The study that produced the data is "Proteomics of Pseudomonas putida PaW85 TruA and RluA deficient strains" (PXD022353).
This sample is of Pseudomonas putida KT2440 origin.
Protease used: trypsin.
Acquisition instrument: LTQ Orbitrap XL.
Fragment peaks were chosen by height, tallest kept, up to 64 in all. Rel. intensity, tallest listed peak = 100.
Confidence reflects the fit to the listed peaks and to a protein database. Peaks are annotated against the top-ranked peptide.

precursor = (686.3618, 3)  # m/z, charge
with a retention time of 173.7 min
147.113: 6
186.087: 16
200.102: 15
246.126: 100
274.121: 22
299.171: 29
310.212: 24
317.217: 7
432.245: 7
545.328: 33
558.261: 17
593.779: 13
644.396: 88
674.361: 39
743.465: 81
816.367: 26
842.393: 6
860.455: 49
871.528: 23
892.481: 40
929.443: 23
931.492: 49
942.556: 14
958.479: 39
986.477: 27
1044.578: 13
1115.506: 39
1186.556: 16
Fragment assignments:
147.11	y1
200.10	AQ internal
246.13	a2
274.12	b2
299.17	AQV internal
317.22	y3
432.25	y4
545.33	y5
558.26	b10^2
593.78	b11^2
644.40	y6
743.47	y7
816.37	b7
871.53	y8
892.48	y17^2
929.44	b8
942.56	y9
958.48	a9
986.48	b9
1115.51	b10
1186.56	b11
Leading candidate: C(cam)LAERGELGEAQVVLDAVK (0.99)
Theoretical neutral mass: 2056.0623 Da
Explained intensity: 77%
Backbone bonds with an ion: 12 of 18
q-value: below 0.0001
Neutral mass: 2056.064 Da
Order not fixed by the main ion series: C1-L2, A3-E7, A17-V18